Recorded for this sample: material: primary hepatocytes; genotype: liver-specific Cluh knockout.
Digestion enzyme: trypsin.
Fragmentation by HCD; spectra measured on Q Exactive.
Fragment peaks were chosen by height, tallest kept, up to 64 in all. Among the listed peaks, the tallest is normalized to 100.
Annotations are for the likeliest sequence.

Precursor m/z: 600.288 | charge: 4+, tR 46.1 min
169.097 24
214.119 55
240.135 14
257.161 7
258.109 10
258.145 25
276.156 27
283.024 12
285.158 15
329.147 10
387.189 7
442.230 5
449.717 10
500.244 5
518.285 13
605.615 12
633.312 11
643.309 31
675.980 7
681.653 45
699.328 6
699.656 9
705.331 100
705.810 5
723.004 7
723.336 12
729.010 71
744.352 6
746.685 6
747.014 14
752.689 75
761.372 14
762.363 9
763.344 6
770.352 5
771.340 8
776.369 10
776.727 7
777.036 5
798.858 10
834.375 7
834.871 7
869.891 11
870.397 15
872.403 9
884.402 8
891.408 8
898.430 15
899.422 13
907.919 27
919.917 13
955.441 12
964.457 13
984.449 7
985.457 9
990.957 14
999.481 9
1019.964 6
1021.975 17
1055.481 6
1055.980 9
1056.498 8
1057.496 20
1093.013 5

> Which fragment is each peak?
y2 +EK (276.156), y4 +IE (518.285), y5 +D (633.312), y6 +Q (761.372), y7 +H (898.430), y7++ (449.717), y8 +T (999.481), y8++ (500.244), y15++ (872.403), y16++ +A (907.919), y16+++ (605.615), y17++ +L (964.457), y18++ +D (1021.975), y18+++ (681.653), y19++ +A (1057.496), y19+++ (705.331), y20++ +A (1093.013), y20+++ (729.010), y21+++ +A (752.689), y22+++ +A (776.369), b3 +AAA (214.119), b4 +A (285.158), b14++ (643.309), y2-H2O (258.145), y3-H2O (387.189), a4 (257.161), int(AAD) (258.109), int(AAAD) (329.147)

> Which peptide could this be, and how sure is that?
AAAAADLANRSGESNTHQDIEEK
Chance of being right: 99%

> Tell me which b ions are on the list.
b3, b4 and b14.

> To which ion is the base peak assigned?
Ion y19+++ is the peak at m/z 705.331: the last 19 residues (ADLANRSGESNTHQDIEEK), charge 3+.

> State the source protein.
ATP-dependent clpX-like chaperone, mitochondrial (Clpx, Q9JHS4), residues 454 to 476.